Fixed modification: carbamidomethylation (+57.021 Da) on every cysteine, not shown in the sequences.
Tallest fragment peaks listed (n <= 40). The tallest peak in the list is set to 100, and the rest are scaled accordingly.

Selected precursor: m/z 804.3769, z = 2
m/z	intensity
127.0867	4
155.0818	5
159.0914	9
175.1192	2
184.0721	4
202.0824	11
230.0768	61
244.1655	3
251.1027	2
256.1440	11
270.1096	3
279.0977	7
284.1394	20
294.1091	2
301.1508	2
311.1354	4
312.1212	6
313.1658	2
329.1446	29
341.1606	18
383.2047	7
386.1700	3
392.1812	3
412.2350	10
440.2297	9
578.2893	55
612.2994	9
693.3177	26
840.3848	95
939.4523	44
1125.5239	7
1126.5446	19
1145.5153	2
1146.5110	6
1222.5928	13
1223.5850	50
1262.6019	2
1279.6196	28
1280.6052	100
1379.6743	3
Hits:
1. NDVGPWVFDGGSTTR | near certain, 99%
Precursor mass error: +1.0 ppm; Share of listed intensity explained: 67%; Bonds covered: 9 of 14; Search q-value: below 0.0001; Organism: Sordaria macrospora; Observed mass: 1606.739 Da
Matched peaks: 175.12 (y1) | 578.29 (y6) | 693.32 (y7) | 840.38 (y8) | 939.45 (y9) | 1125.52 (y10) | 1222.59 (y11) | 1279.62 (y12) | 230.08 (b2) | 329.14 (b3) | 386.17 (b4) | 311.14 (b3-H2O) | 312.12 (b3-NH3) | 202.08 (a2) | 301.15 (a3) | 127.09 (GP-CO internal) | 155.08 (GP internal) | 256.14 (PW-CO internal) | 284.14 (PW internal) | 341.16 (GPW internal) | 383.20 (PWV internal) | 440.23 (VGPW internal) | 159.09 (Imm-W)

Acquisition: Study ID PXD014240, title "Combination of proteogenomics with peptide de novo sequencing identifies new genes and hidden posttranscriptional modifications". Source organism: Sordaria macrospora. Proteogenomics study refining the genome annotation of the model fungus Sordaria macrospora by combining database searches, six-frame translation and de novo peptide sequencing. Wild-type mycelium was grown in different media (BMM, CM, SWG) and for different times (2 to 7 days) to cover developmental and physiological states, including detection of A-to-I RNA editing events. The sample: strain: R19027 (wild type); genotype: wild type; genome: PRJNA391581; material: mycelium; time: 7 days; medium: BMM liquid medium; method: trypsin digestion, pH 8. Enzyme: trypsin.